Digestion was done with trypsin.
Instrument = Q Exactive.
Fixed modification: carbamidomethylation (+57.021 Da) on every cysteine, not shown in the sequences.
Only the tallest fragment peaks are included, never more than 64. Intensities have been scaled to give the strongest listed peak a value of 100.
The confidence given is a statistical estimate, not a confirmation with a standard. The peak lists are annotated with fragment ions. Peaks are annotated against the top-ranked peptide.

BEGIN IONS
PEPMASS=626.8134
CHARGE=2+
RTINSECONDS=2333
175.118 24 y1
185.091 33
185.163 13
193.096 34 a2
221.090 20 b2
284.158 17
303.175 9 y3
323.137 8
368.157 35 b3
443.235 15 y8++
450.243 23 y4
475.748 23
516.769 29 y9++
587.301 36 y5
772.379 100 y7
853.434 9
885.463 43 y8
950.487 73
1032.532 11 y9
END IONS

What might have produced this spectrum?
{"GYFLGQHFAGR": "almost certain, 99%"}